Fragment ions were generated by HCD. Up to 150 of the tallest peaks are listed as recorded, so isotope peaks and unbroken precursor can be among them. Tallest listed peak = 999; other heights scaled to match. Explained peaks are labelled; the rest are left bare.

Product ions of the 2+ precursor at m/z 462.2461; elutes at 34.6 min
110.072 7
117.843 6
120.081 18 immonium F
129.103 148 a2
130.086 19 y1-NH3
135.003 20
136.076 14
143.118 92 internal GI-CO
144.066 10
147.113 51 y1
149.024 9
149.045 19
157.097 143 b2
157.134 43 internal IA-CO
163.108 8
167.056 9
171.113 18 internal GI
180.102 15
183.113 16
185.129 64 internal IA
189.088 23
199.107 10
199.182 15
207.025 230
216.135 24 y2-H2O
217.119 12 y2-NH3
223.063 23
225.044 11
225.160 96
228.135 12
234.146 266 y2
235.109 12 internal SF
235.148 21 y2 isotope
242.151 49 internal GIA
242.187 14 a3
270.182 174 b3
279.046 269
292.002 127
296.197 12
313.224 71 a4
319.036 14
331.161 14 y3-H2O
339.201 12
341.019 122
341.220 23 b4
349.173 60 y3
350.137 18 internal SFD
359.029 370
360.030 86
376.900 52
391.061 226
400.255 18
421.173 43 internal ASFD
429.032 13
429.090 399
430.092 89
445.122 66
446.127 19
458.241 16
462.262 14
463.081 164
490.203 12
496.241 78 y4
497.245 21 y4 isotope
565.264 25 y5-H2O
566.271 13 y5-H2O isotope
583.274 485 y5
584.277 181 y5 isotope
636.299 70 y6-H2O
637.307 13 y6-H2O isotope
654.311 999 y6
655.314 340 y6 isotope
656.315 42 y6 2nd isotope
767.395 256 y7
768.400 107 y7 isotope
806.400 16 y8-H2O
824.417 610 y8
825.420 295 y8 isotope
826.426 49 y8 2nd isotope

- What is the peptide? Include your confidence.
  VGIASFDSK, probability 99%

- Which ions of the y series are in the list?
  y1, y2, y3, y4, y5, y6, y7 and y8.

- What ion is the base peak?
  The ion y6 gives the peak at m/z 654.311; it corresponds to the last 6 residues (ASFDSK), charge 1+.

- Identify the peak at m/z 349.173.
  m/z 349.173 is assigned as y3, that is, the last 3 residues (DSK), charge 1+.

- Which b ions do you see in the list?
  b2, b3 and b4.